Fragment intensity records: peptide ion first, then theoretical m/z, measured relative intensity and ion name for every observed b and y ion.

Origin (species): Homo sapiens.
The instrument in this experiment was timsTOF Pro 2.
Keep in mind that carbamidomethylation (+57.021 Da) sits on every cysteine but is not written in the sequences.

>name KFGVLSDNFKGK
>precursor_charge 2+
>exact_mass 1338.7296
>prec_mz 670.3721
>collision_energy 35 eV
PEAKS
- (332.23 44%) <y3+>
- (432.26 74%) <b4+>
- (479.30 89%) <y4+>
- (545.34 87%) <b5+>
- (593.34 86%) <y5+>
- (708.37 56%) <y6+>
- (747.40 87%) <b7+>
- (795.40 100%) <y7+>
- (861.45 50%) <b8+>
- (908.48 90%) <y8+>
- (1007.55 71%) <y9+>
- (1008.51 8%) <b9+>
- (1064.57 99%) <y10+>
- (1136.61 48%) <b10+>
- (1193.63 36%) <b11+>
- (1211.64 12%) <y11+>
$$$$

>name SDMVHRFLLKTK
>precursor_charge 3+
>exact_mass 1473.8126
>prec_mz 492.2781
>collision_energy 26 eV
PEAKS
- (334.11 44%) <b3+>
- (363.67 46%) <b6++>
- (453.30 59%) <y7++>
- (489.34 44%) <y4+>
- (521.83 100%) <y8++>
- (550.29 49%) <b9++>
- (571.36 7%) <y9++>
- (602.42 60%) <y5+>
- (614.34 48%) <b10++>
- (636.88 88%) <y10++>
- (664.86 42%) <b11++>
- (694.40 50%) <y11++>
- (726.34 40%) <b6+>
- (749.49 36%) <y6+>
- (1042.65 21%) <y8+>
- (1099.57 27%) <b9+>
$$$$

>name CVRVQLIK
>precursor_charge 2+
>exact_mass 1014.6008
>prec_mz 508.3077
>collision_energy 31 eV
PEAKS
- (260.11 41%) <b2+>
- (260.20 45%) <y2+>
- (416.21 39%) <b3+>
- (501.34 40%) <y4+>
- (515.28 32%) <b4+>
- (643.33 43%) <b5+>
- (756.42 100%) <b6+>
- (756.51 14%) <y6+>
- (869.50 24%) <b7+>
$$$$

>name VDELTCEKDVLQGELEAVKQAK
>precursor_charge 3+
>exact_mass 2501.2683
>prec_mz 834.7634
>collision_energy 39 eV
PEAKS
- (344.15 24%) <b3+>
- (457.23 41%) <b4+>
- (474.30 41%) <y4+>
- (536.80 52%) <y10++>
- (545.74 83%) <b9++>
- (558.28 30%) <b5+>
- (573.37 27%) <y5+>
- (595.27 35%) <b10++>
- (600.83 66%) <y11++>
- (644.41 28%) <y6+>
- (706.91 36%) <y13++>
- (715.85 55%) <b12++>
- (718.31 26%) <b6+>
- (744.36 68%) <b13++>
- (764.42 62%) <y14++>
- (773.45 50%) <y7+>
- (808.88 41%) <b14++>
- (828.47 54%) <y15++>
- (847.35 44%) <b7+>
- (886.54 34%) <y8+>
- (929.94 63%) <b16++>
- (965.46 66%) <b17++>
- (973.01 39%) <y17++>
- (1015.58 37%) <y9+>
- (1023.53 100%) <y18++>
- (1072.60 27%) <y10+>
- (1080.07 54%) <y19++>
- (1090.47 12%) <b9+>
- (1143.07 61%) <b20++>
- (1144.59 29%) <y20++>
- (1189.54 50%) <b10+>
- (1200.66 31%) <y11+>
- (1202.11 33%) <y21++>
- (1302.62 62%) <b11+>
- (1430.68 9%) <b12+>
$$$$

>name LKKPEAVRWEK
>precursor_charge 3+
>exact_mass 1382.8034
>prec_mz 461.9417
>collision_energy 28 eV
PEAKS
- (242.19 53%) <b2+>
- (276.16 79%) <y2+>
- (370.28 48%) <b3+>
- (394.72 60%) <y6++>
- (459.25 64%) <y7++>
- (462.23 71%) <y3+>
- (507.77 98%) <y8++>
- (554.83 48%) <b9++>
- (571.82 75%) <y9++>
- (596.38 44%) <b5+>
- (618.34 58%) <y4+>
- (619.36 50%) <b10++>
- (635.87 42%) <y10++>
- (717.40 32%) <y5+>
- (788.44 54%) <y6+>
- (917.48 34%) <y7+>
- (1014.54 100%) <y8+>
- (1142.63 6%) <y9+>
$$$$

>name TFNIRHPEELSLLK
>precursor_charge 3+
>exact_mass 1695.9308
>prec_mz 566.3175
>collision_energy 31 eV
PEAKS
- (249.12 36%) <b2+>
- (260.20 46%) <y2+>
- (363.17 32%) <b3+>
- (460.31 43%) <y4+>
- (464.77 100%) <y8++>
- (498.26 37%) <b8++>
- (533.30 39%) <y9++>
- (562.78 58%) <b9++>
- (573.40 20%) <y5+>
- (611.35 34%) <y10++>
- (619.32 68%) <b10++>
- (632.35 32%) <b5+>
- (662.84 39%) <b11++>
- (667.89 51%) <y11++>
- (702.44 31%) <y6+>
- (719.38 34%) <b12++>
- (724.91 58%) <y12++>
- (769.41 61%) <b6+>
- (775.92 42%) <b13++>
- (798.45 49%) <y13++>
- (831.48 44%) <y7+>
- (866.46 33%) <b7+>
- (928.53 12%) <y8+>
- (1124.55 25%) <b9+>
- (1237.63 10%) <b10+>
- (1324.66 15%) <b11+>
$$$$

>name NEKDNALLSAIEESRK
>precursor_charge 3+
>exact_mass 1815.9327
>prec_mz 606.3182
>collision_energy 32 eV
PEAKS
- (303.21 29%) <y2+>
- (324.67 48%) <y5++>
- (336.65 67%) <b6++>
- (381.21 54%) <y6++>
- (390.25 38%) <y3+>
- (393.19 52%) <b7++>
- (416.73 59%) <y7++>
- (449.74 47%) <b8++>
- (460.25 79%) <y8++>
- (487.21 33%) <b4+>
- (493.25 45%) <b9++>
- (516.79 100%) <y9++>
- (519.29 95%) <y4+>
- (585.31 40%) <b11++>
- (601.26 40%) <b5+>
- (608.85 58%) <y11++>
- (648.33 81%) <y5+>
- (672.29 43%) <b6+>
- (723.38 17%) <y13++>
- (761.42 75%) <y6+>
- (785.38 84%) <b7+>
- (787.43 32%) <y14++>
- (832.45 95%) <y7+>
- (851.95 50%) <y15++>
- (898.46 38%) <b8+>
- (919.48 40%) <y8+>
- (985.49 29%) <b9+>
- (1032.57 44%) <y9+>
- (1056.53 44%) <b10+>
- (1445.76 27%) <y13+>
$$$$

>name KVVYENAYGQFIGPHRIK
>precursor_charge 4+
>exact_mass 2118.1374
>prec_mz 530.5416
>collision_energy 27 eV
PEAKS
- (327.24 58%) <b3+>
- (410.76 41%) <y7++>
- (416.30 41%) <y3+>
- (484.30 31%) <y8++>
- (490.30 59%) <b4+>
- (548.32 46%) <y9++>
- (553.36 7%) <y4+>
- (576.84 100%) <y10++>
- (619.34 61%) <b5+>
- (650.41 30%) <y5+>
- (658.37 45%) <y11++>
- (693.89 42%) <y12++>
- (707.43 82%) <y6+>
- (733.39 83%) <b6+>
- (735.37 24%) <b13++>
- (750.91 37%) <y13++>
- (804.43 25%) <b7+>
- (815.43 37%) <y14++>
- (820.52 39%) <y7+>
- (967.58 30%) <y8+>
- (1024.51 13%) <b9+>
- (1152.66 28%) <y10+>
- (1315.73 15%) <y11+>
$$$$

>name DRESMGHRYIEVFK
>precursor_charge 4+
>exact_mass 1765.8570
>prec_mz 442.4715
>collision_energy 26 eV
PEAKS
- (272.14 34%) <b2+>
- (294.18 100%) <y2+>
- (393.25 37%) <y3+>
- (401.18 35%) <b3+>
- (485.22 77%) <b8++>
- (488.21 65%) <b4+>
- (574.81 54%) <y9++>
- (623.29 76%) <b10++>
- (676.27 12%) <b6+>
- (687.81 38%) <b11++>
- (737.35 61%) <b12++>
- (798.44 59%) <y6+>
- (813.33 28%) <b7+>
$$$$

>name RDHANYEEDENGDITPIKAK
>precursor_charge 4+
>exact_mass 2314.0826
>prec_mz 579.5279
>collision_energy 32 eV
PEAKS
- (278.69 24%) <y5++>
- (297.64 32%) <b5++>
- (329.22 27%) <y6++>
- (346.24 23%) <y3+>
- (379.17 24%) <b6++>
- (409.19 41%) <b3+>
- (443.69 35%) <b7++>
- (459.33 18%) <y4+>
- (471.78 19%) <y9++>
- (480.23 29%) <b4+>
- (508.22 22%) <b8++>
- (528.81 40%) <y10++>
- (556.38 100%) <y5+>
- (565.73 71%) <b9++>
- (593.33 20%) <y11++>
- (594.27 27%) <b5+>
- (630.25 40%) <b10++>
- (657.43 50%) <y6+>
- (687.27 32%) <b11++>
- (715.36 22%) <y13++>
- (715.78 33%) <b12++>
- (757.34 12%) <b6+>
- (770.51 23%) <y7+>
- (773.30 21%) <b13++>
- (885.54 19%) <y8+>
- (886.38 12%) <b7+>
- (942.56 23%) <y9+>
- (1015.42 21%) <b8+>
- (1056.60 13%) <y10+>
- (1130.45 18%) <b9+>
- (1259.49 21%) <b10+>
$$$$